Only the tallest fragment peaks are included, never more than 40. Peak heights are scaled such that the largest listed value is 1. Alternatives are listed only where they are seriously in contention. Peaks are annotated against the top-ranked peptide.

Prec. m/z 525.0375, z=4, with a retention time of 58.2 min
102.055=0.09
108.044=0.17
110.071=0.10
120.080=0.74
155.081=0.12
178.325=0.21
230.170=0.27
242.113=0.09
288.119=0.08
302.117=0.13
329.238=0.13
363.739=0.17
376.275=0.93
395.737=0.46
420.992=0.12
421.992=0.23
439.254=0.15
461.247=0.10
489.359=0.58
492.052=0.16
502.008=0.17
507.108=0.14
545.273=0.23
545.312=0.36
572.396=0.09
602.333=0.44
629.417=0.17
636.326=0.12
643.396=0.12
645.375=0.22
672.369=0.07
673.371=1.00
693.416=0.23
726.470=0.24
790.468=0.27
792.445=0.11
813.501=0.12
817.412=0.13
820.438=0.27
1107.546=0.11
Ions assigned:
  102.055 Imm-E
  120.080 Imm-F
  155.081 int(PG)
  230.170 intact tag
  242.113 int(SPG)
  288.119 int(TGE)
  302.117 int(PGM[Oxidation])
  329.238 b1
  363.739 y5-CH4SO²⁺
  376.275 y1
  395.737 y5²⁺
  439.254 y6²⁺
  489.359 y2
  545.312 b3
  572.396 y3-CH4SO
  602.333 b4
  629.417 y4-CH4SO
  645.375 a5
  673.371 b5
  693.416 y4
  726.470 y5-CH4SO
  790.468 y5
  792.445 a6
  813.501 y6-CH4SO
  820.438 b6
  1107.546 b9
Best hit: [TMT6plex]-VTN[Deamidated]GAFTGEISPGM[Oxidation]IK[TMT6plex] (95%)
Modifications: a TMT 6/10/11-plex tag on the N-terminus, deamidation on N3, oxidation on M14 and a TMT 6/10/11-plex tag on K16; Chemical formula: C87[13C]8H155N19[15N]2O29S; Calculated mass: 2096.1229 Da; Explained intensity: 78%; Bond coverage: 11 of 15; From protein: Triosephosphate isomerase (Tpi1, P17751); Neutral mass: 2096.121 Da

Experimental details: The sample analysed here came from Mus musculus. Proteins were proteolysed with trypsin. Acquisition instrument: Orbitrap Fusion Lumos.